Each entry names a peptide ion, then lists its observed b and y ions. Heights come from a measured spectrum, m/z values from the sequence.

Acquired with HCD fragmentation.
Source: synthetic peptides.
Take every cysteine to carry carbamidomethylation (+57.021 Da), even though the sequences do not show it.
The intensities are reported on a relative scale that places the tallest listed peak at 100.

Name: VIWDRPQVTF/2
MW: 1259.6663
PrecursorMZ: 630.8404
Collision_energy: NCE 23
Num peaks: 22
166.0863 12 y1
213.1598 43 b2
267.1339 44 y2
366.2024 3 y3
399.2391 3 b3
448.2429 5 b7++
494.2609 1 y4
497.7771 14 b8++
514.2660 2 b4
524.7642 25 y8++
548.3009 33 b9++
581.3062 6 y9++
591.3137 8 y5
670.3671 10 b5
747.4148 4 y6
767.4199 1 b6
862.4418 15 y7
895.4785 11 b7
994.5469 41 b8
1048.5210 100 y8
1095.5946 9 b9
1161.6051 3 y9

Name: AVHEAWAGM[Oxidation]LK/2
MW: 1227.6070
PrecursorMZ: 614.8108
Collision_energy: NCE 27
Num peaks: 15
147.1128 64 y1
171.1128 4 b2
260.1969 4 y2
308.1717 27 b3
437.2143 14 b4
464.2537 6 y4
508.2514 13 b5
529.7581 100 y9++
535.2908 13 y5
694.3307 6 b6
721.3702 16 y6
792.4073 20 y7
921.4499 33 y8
969.4247 5 b9
1058.5088 6 y9

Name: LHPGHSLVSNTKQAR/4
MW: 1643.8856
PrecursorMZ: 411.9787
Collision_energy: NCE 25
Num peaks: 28
175.1190 2 y1
246.1561 2 y2
251.1503 41 b2
251.6584 1 y4++
271.6453 2 b5++
302.1823 2 y5++
315.1613 1 b6++
359.2037 2 y6++
374.2146 10 y3
402.7198 6 y7++
414.2301 17 y11+++
433.2372 5 y12+++
452.2540 13 y8++
464.7536 1 b9++
465.5881 100 y13+++
502.3096 4 y4
508.7960 7 y9++
511.2744 4 y14+++
542.2834 1 b5
552.3120 16 y10++
620.8415 5 y11++
629.3154 1 b6
649.3522 6 y12++
697.8786 1 y13++
717.4002 2 y6
804.4323 4 y7
903.5007 2 y8
1103.6167 1 y10

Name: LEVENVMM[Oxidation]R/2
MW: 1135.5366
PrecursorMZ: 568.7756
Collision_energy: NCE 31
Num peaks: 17
175.1190 11 y1
243.1339 100 b2
322.1544 7 y2
333.6567 1 y5++
342.2024 10 b3
398.1780 1 y6++
447.7122 4 y7++
453.1948 26 y3
471.2449 3 b4
512.2335 1 y8++
552.2632 11 y4
585.2878 2 b5
666.3062 36 y5
684.3563 1 b6
795.3488 44 y6
894.4172 48 y7
1023.4598 9 y8

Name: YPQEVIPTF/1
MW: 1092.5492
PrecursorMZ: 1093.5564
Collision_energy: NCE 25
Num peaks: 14
261.1234 1 b2
267.1339 1 y2
364.1867 8 y3
389.1819 2 b3
477.2708 7 y4
518.2245 12 b4
576.3392 1 y5
617.2930 46 b5
705.3818 1 y6
730.3770 100 b6
827.4298 2 b7
833.4404 1 y7
928.4775 3 b8
930.4931 1 y8

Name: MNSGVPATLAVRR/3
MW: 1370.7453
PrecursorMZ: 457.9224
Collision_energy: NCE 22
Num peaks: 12
175.1190 2 y1
246.0907 15 b2
333.1227 3 b3
393.7509 1 y7++
442.2773 51 y8++
489.2126 1 b5
491.8115 5 y9++
520.3222 23 y10++
563.8382 100 y11++
599.3240 1 b12++
620.8597 70 y12++
883.5472 1 y8

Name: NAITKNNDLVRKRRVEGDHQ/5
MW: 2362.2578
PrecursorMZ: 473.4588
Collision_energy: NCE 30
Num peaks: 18
147.0764 74 y1
186.0873 45 b2
284.1353 47 y2
299.1714 14 b3
420.7016 1 y7++
456.1837 3 y4
498.2867 39 y12+++
536.6290 3 y13+++
574.6433 8 y14+++
612.6576 66 y15+++
655.3560 55 y16+++
684.3913 11 b12++
689.0385 100 y17+++
690.3843 7 y11++
694.0505 7 b18+++
726.7332 3 y18+++
746.9264 2 y12++
918.4828 3 y15++

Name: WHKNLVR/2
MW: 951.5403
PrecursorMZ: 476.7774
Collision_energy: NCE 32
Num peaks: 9
175.1190 26 y1
315.2083 3 y5++
324.1455 56 b2
383.7378 88 y6++
387.2714 5 y3
501.3144 39 y4
629.4093 100 y5
679.3674 3 b5
766.4683 16 y6

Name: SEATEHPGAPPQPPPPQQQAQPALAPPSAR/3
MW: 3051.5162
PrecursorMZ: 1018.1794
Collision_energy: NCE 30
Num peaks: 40
175.1190 3 y1
217.0819 2 b2
288.1190 1 b3
430.2408 3 y4
440.2560 3 y9++
489.2198 4 b10++
527.2936 47 y5
537.7462 3 b11++
598.3307 15 y6
601.7755 7 b12++
650.3018 7 b13++
655.2682 12 b6
698.8282 7 b14++
711.4148 5 y7
747.3546 4 b15++
780.4181 5 y15++
782.4519 4 y8
809.3424 3 b8
828.9445 53 y16++
877.4708 28 y17++
879.5047 70 y9
923.9396 2 b18++
925.9972 100 y18++
977.4323 5 b10
987.9689 3 b19++
1007.5632 13 y10
1023.4874 6 b20++
1074.4851 3 b11
1078.6003 13 y11
1087.0792 8 y21++
1202.5437 71 b12
1206.6589 8 y12
1263.6222 2 b25++
1299.5964 6 b13
1334.7175 6 y13
1396.6492 4 b14
1462.7761 3 y14
1559.8289 10 y15
1656.8816 11 y16
1753.9344 6 y17

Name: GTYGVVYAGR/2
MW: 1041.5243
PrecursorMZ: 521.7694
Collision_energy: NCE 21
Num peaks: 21
159.0764 10 b2
175.1190 1 y1
232.1404 7 y2
283.1583 1 y5++
303.1775 12 y3
322.1397 4 b3
332.6925 2 y6++
361.2032 1 y7++
379.1612 16 b4
442.7349 59 y8++
466.2408 53 y4
478.2296 27 b5
493.2587 2 y9++
565.3093 100 y5
577.2980 10 b6
664.3777 18 y6
721.3992 43 y7
740.3614 2 b7
811.3985 1 b8
868.4199 1 b9
884.4625 13 y8

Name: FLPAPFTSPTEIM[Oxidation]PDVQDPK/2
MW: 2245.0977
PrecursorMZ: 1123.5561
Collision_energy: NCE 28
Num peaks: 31
147.1128 2 y1
244.1656 75 y2
261.1598 20 b2
358.2125 16 b3
359.1925 4 y3
429.2496 15 b4
487.2511 6 y4
526.3024 2 b5
586.3195 8 y5
673.3708 4 b6
693.3345 6 y12++
701.3464 1 y6
736.8505 1 y13++
774.4185 5 b7
787.3743 1 y14++
798.3992 30 y7
861.4505 8 b8
909.4349 76 y16++
944.9535 4 y17++
945.4346 18 y8
993.4799 100 y18++
1050.0219 3 y19++
1058.5187 7 y9
1187.5613 2 y10
1288.6089 1 y11
1301.6776 2 b12
1385.6617 28 y12
1448.7130 2 b13
1472.6937 10 y13
1573.7415 5 y14
1817.8625 5 y16

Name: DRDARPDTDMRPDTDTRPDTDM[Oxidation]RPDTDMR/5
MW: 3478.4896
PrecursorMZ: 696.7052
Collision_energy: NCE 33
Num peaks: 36
175.1190 10 y1
272.1353 3 b2
306.1594 100 y2
307.6539 3 b5++
356.1803 1 b6++
367.6605 1 y6++
387.1623 13 b3
413.6937 10 b7++
464.2176 2 b8++
514.5635 5 b13+++
519.2288 35 y8++
521.7311 13 b9++
522.2341 11 y4
548.2461 2 b14+++
574.9227 33 y14+++
586.5884 4 b15+++
587.2513 2 b10++
614.3005 2 b5
627.2661 5 y10++
646.9475 3 y16+++
665.3019 7 b11++
672.3047 7 b17+++
685.2899 2 y17+++
713.8282 1 b12++
733.3060 7 y12++
734.3138 10 y6
742.9979 3 b19+++
771.3417 7 b13++
776.6805 3 b20+++
813.3546 4 y20+++
815.0228 11 b21+++
821.8655 4 b14++
826.3802 4 b7
861.8803 6 y14++
879.3790 16 b15++
1042.4548 5 b9

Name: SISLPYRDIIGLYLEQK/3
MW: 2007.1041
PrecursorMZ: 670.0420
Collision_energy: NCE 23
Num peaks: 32
147.1128 1 y1
201.1234 25 b2
275.1714 2 y2
288.1554 9 b3
340.6843 1 y5++
397.2263 1 y6++
401.2395 3 b4
404.2140 2 y3
425.7371 2 y7++
466.7455 1 b8++
482.2791 4 y8++
517.2980 3 y4
523.2875 5 b9++
579.8295 3 b10++
608.3402 3 b11++
661.3555 2 b6
664.8823 1 b12++
680.3614 11 y5
746.4139 1 b13++
755.9169 1 y12++
793.4454 3 y6
802.9560 1 b14++
804.4432 61 y13++
817.4567 1 b7
850.4669 23 y7
860.9852 9 y14++
904.5013 100 y15++
932.4836 3 b8
963.5510 6 y8
1045.5676 9 b9
1158.6517 3 b10
1215.6732 2 b11

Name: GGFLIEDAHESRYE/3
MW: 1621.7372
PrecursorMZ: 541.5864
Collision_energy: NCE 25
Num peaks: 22
115.0502 1 b2
148.0604 1 y1
262.1186 23 b3
311.1237 1 y2
375.2027 10 b4
410.6828 2 y6++
446.2014 5 y7++
467.2249 1 y3
488.2867 2 b5
503.7149 6 y8++
554.2569 2 y4
568.2361 34 y9++
624.7782 100 y10++
681.3203 54 y11++
683.2995 3 y5
754.8544 5 y12++
783.3652 1 y13++
820.3584 2 y6
891.3955 1 y7
1006.4225 1 y8
1135.4651 1 y9
1248.5491 1 y10